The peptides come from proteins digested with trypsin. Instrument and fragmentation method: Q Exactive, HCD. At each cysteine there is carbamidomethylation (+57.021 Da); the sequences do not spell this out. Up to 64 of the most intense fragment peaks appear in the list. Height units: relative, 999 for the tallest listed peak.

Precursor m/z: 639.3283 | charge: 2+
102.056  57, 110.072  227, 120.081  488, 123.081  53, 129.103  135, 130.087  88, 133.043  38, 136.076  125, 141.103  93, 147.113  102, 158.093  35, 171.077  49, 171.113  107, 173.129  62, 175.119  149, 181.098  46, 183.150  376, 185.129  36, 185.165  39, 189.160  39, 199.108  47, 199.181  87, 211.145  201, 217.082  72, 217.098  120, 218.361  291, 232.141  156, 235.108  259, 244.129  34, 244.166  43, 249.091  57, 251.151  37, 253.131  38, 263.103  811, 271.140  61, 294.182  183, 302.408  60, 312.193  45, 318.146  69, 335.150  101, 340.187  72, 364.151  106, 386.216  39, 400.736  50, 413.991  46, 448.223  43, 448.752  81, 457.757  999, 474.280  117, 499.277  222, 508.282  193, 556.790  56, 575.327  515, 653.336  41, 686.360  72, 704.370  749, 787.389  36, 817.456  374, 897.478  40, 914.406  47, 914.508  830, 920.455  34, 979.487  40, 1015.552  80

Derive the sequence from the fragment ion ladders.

Since the precursor at m/z 639.3283 has charge 2+, its neutral mass is 1276.642 Da.

y-ion ladder, read starting at the C-terminus, from H2O plus a proton (19.018):
y1 175.119: +156.101 = R
y2 232.141: +57.022 = G
y 474.280: +242.139 = a mass that would fit E + L/I, or K + N
y 575.327: +101.047 = T
y 704.370: +129.043 = E
y 817.456: +113.086 = L/I
y 914.508: +97.052 = P
y 1015.552: +101.044 = T
From the last y ion to the whole peptide (MH+): 262.10 = a mass that would fit D + F, or M + M

b ions read from the N-terminal end; the starting point is a proton (1.007):
b2 263.103: +262.096 = a mass that would fit D + F, or M + M
b3 364.151: +101.048 = T

These singly charged ions give only part of the sequence: <gap 262.096>TPLET<gap 242.139>GR. Read L as L or I.

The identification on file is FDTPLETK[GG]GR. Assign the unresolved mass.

262.096: FD, 262.095 by calculation
242.139: K[GG], 242.138 by calculation
The peptide's calculated mass is 1276.641 Da.

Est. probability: 99%
Ion assignments:
ion	m/z
imm E	102.056
imm F	120.081
y1-17	158.093
int. TP-28	171.113
y1	175.119
int. TP-18	181.098
int. PL-28	183.150
int. TP	199.108
int. PL	211.145
int. DT	217.082
y2	232.141
a2	235.108
b2	263.103
int. TPL-18	294.182
int. TPL	312.193
int. PLE	340.187
b3	364.151
y7-18^2+	448.752
y7^2+	457.757
y3	474.280
y8-18^2+	499.277
y8^2+	508.282
y9-18^2+	556.790
y4	575.327
y5-18	686.360
y5	704.370
y6	817.456
y7-17	897.478
y7	914.508
y8	1015.552